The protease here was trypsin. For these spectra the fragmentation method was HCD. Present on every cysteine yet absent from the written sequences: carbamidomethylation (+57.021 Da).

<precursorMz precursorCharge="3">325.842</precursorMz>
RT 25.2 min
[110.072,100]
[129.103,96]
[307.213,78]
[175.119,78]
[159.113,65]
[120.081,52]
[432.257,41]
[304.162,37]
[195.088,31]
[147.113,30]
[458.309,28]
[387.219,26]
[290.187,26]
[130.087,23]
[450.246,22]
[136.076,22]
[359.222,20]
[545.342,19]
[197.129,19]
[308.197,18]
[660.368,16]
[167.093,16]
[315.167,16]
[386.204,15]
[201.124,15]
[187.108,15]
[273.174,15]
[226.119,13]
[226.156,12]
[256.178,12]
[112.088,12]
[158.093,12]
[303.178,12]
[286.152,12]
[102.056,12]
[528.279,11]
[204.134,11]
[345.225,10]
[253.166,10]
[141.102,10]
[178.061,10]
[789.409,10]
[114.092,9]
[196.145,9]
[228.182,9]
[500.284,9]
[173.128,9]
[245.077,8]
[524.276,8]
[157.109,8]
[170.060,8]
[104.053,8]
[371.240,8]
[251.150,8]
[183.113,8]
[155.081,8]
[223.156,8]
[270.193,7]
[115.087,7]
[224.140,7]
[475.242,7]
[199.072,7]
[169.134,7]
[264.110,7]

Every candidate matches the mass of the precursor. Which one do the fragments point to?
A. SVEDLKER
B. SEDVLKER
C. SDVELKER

A. Match counts for b and y ions: 8 for A, 5 for B and 5 for C.

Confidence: 0.99
Fragment matches: E immonium 102.056, R-NH3 immonium 112.088, y1-H2O 157.109, y1-NH3 158.093, a2 159.113, y1 175.119, b2 187.108, y4^2+ 273.174, y2-H2O 286.152, y2 304.162, y6-H2O^2+ 386.204, y3 432.257, y4 545.342, y5 660.368, y6 789.409